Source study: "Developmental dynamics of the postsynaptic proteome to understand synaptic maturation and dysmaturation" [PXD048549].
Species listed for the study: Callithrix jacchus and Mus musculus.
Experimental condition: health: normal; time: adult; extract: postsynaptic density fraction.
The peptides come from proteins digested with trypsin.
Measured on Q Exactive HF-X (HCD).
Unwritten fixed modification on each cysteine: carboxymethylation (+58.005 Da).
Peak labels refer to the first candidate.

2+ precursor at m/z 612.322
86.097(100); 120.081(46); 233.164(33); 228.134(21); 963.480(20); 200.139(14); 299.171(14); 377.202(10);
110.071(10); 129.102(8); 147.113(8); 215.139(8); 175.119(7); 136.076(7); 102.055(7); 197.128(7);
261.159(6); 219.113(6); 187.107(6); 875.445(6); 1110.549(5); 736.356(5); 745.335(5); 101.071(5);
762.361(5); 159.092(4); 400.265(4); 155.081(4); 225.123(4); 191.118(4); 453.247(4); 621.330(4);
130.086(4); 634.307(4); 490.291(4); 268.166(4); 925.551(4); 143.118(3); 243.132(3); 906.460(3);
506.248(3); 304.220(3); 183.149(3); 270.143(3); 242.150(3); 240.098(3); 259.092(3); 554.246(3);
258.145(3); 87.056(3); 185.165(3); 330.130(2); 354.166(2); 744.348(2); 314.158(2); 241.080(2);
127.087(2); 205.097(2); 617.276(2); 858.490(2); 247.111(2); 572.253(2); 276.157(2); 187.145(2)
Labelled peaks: 147.113 (y1); 276.157 (y2); 377.202 (y3); 490.291 (y4); 621.330 (y5); 736.356 (y6); 906.460 (y8); 963.480 (y9); 1110.549 (y10); 261.159 (b2); 129.102 (y1-18); 130.086 (y1-17); 258.145 (y2-18); 233.164 (a2); 187.145 (int. LT-28); 197.128 (int. LT-18); 205.097 (int. FG); 215.139 (int. LT); 228.134 (int. GGL); 86.097 (imm. L/I); 102.055 (imm. E); 120.081 (imm. F)
Peptide: IFGGLDMLTEK (firm)
Modifications: none; Elemental formula: C55H90N12O17S; Calculated monoisotopic mass: 1222.6268 Da; Intensity explained: 64%; Bonds covered: 9 of 10; Taxon: Callithrix jacchus; Observed mass: 1222.629 Da